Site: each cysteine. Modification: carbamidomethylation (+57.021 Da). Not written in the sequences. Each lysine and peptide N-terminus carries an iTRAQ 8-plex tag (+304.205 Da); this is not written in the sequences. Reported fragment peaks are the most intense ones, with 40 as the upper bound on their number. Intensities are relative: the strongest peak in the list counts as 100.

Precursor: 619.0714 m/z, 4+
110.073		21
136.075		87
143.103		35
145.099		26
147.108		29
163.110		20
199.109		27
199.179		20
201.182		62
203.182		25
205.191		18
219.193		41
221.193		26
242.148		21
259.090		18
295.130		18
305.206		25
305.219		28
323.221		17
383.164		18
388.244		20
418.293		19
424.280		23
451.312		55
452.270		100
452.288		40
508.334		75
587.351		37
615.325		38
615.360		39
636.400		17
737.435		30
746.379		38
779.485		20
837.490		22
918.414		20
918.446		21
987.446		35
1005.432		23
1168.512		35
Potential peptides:
- FYMGDSYIILQTTQGK [confident]
Mods: only the fixed ones; Monoisotopic mass: 2472.3184 Da; Error: -25.0 ppm; Share of listed intensity explained: 47%; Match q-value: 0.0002; Precursor neutral mass: 2472.256 Da
Fragment matches: 136.08: immonium Y, 242.15: int(LQ), 305.21: tag ion, 424.28: a1, 451.31: y1, 452.29: b1, 508.33: y2, 587.35: a2, 615.36: b2, 636.40: y3, 737.44: y4, 746.38: b3, 918.45: b5, 987.45: b6-18, 1005.43: b6, 1168.51: b7

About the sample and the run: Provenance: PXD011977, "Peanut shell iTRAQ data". Sample organism: Arachis hypogaea. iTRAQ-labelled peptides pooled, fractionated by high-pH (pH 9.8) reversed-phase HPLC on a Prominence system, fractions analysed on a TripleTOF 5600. Recorded for this sample: run type: fraction series; material: shell; extract: high-pH reversed-phase peptide fraction; itraq channels: mixed treatment conditions. Digestion of the proteins employed trypsin. Instrument of acquisition: TripleTOF 5600.